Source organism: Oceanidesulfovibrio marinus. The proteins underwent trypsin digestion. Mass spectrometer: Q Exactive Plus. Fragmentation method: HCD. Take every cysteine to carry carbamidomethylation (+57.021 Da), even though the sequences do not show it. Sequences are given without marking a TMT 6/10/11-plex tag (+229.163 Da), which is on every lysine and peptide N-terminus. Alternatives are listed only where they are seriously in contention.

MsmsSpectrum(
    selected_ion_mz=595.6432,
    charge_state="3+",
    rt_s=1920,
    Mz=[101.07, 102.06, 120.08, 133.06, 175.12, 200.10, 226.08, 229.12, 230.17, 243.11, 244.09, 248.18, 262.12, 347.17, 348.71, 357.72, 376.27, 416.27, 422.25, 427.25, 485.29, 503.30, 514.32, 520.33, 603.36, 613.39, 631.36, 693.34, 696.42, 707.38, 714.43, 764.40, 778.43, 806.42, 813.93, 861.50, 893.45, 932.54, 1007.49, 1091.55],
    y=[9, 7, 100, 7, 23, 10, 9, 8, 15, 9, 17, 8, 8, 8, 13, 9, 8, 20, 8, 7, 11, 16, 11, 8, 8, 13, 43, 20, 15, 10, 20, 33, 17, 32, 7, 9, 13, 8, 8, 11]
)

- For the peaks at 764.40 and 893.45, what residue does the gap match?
  For a gap of 129.05, the match is glutamate (E), with residue mass 129.04.

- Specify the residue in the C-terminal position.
  R, that is, arginine.

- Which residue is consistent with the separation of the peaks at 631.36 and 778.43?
  For a gap of 147.07, the match is phenylalanine (F), with residue mass 147.07.

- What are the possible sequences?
  SVSQFNEGGNTFIR
Est. probability: 99%

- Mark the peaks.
  y1 +R 175.12
y6 707.38
y7 +G 764.40
y8 +E 893.45
y9 +N 1007.49
b2 +SV 416.27
b3 +S 503.30
b4 +Q 631.36
b5 +F 778.43
b3-H2O 485.29
a4 603.36
internal-NE-H2O 226.08
internal-NE 244.09
internal-FN 262.12
imm(Q) 101.07
imm(E) 102.06
imm(F) 120.08
tag ion 230.17

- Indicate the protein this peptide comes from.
  Uncharacterized protein (E8L03_20215, A0ABX6NLU4), residues 98 to 111.

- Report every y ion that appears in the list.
  y1, y6, y7, y8 and y9.

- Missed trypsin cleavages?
  None.